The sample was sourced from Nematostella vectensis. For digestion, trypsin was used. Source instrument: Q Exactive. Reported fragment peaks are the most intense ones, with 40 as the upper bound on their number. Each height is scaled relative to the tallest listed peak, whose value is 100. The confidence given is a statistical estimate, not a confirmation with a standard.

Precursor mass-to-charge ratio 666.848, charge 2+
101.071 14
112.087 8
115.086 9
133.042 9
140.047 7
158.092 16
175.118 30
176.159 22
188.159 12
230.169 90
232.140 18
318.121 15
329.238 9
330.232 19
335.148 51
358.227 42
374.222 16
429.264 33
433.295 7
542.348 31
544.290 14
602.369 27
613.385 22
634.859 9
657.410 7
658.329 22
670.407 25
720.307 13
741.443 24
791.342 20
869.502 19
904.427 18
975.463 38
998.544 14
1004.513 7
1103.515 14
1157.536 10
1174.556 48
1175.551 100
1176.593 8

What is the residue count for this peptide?
Peptide length = 10 residues.

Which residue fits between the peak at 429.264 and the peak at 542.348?
With a residue mass of 113.084, leucine or isoleucine (L/I) matches the gap of 113.084.

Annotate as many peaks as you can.
230.169 = whole tag | 335.148 = y2 | 358.227 = b1 | 975.463 = y9 | 429.264 = b2 | 542.348 = b3 | 175.118 = y1 | 670.407 = b5 | 741.443 = b6 | 613.385 = b4 | 658.329 = parent-NH3++ | 791.342 = y7 | 330.232 = a1 | 869.502 = b7 | 904.427 = y8 | 158.092 = y1-NH3 | 318.121 = y2-NH3 | 101.071 = Imm-Q | 998.544 = b8 | 720.307 = y6 | 133.042 = Imm-C(cam) | 112.087 = Imm-R-NH3

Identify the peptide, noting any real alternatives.
1) (tmt)-QALAGAQEC(cam)R - 0.99

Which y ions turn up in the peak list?
y1, y2, y6, y7, y8 and y9.